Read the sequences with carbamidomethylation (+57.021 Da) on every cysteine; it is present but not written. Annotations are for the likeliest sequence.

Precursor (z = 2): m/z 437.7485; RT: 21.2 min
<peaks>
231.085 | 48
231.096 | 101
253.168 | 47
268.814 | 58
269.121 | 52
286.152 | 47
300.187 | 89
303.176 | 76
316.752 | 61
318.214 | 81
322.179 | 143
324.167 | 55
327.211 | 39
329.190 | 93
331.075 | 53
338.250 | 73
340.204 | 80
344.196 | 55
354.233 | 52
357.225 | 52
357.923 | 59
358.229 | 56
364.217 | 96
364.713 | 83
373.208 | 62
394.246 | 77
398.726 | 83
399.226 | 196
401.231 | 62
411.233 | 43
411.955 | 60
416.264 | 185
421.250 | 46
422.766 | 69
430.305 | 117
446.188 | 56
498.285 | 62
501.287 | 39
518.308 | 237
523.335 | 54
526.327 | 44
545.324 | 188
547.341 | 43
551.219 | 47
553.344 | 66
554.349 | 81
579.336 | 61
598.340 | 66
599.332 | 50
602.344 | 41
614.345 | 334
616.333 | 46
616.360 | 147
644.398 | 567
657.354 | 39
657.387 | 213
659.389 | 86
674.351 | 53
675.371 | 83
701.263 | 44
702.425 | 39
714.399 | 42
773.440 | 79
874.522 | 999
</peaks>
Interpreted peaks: {"b(2)+": 231.096, "y(3)-NH3+": 300.187, "y(4)+": 430.305, "y(5)+": 545.324, "y(6)+": 644.398, "b(6)+": 657.354, "y(7)+": 773.440}
Possible sequences:
1. TEVDIVAK: 99%
Bonds covered: 5 of 7 | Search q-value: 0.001 | Protein: DEAD-box ATP-dependent RNA helicase RhpA (rhlB, A0A0H3C8I9) | Position in protein: 257-264 | Species: Caulobacter vibrioides | Residues the ladder does not order: I5-V6, A7-K8

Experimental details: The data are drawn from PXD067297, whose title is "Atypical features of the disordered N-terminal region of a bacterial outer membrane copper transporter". The biological material was derived from Caulobacter vibrioides NA1000. The sample: strain: NA1000; medium: PYE. Proteins were proteolysed with trypsin. MS instrument: timsTOF Pro.